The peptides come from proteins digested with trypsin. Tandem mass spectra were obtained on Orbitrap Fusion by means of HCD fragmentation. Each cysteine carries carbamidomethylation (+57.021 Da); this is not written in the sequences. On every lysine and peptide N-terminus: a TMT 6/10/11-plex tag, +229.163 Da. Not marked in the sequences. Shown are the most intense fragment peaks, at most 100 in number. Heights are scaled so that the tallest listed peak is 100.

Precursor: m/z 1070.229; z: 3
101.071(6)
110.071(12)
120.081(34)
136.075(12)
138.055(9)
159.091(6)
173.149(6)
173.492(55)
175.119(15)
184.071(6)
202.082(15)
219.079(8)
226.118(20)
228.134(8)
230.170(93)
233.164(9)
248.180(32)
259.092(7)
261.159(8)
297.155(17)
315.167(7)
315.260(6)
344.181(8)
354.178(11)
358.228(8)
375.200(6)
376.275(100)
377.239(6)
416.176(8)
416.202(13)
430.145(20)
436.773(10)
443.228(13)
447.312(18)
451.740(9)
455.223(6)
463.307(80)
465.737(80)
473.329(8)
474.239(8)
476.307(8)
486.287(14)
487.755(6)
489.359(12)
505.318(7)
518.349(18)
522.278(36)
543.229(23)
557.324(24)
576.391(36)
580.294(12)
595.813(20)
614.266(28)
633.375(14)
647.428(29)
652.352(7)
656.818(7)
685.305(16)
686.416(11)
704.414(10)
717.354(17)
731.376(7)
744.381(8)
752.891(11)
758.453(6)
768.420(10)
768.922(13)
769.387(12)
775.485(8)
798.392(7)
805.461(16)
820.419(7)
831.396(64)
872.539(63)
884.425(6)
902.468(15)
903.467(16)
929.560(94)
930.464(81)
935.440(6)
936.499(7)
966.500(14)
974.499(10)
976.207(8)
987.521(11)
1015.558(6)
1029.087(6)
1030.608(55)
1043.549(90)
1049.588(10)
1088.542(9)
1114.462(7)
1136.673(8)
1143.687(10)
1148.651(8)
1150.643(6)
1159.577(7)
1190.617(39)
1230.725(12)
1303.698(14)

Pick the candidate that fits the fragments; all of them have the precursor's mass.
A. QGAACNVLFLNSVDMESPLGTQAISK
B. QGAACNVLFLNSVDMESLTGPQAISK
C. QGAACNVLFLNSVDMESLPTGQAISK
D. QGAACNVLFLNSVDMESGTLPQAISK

Candidate B: QGAACNVLFLNSVDMESLTGPQAISK.

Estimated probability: 99%
Explained peaks: 101.071 is Q immonium; 120.081 is F immonium; 184.071 is NS-H2O internal; 202.082 is NS internal; 226.118 is PQ internal; 228.134 is LN internal; 230.170 is intact tag; 233.164 is LF-CO internal; 261.159 is LF internal; 297.155 is PQA internal; 315.167 is LNS internal; 354.178 is GPQA internal; 358.228 is b_1; 375.200 is FLN internal; 376.275 is y_1; 416.176 is NSVD internal; 436.773 is y_6++; 463.307 is y_2; 486.287 is b_3; 557.324 is b_4; 576.391 is y_3; 647.428 is y_4; 717.354 is b_5; 758.453 is y_5-NH3; 775.485 is y_5; 831.396 is b_6; 872.539 is y_6; 902.468 is a_7; 903.467 is a_7 13C; 929.560 is y_7; 930.464 is b_7; 1015.558 is a_8; 1030.608 is y_8; 1043.549 is b_8; 1143.687 is y_9; 1190.617 is b_9; 1230.725 is y_10; 1303.698 is b_10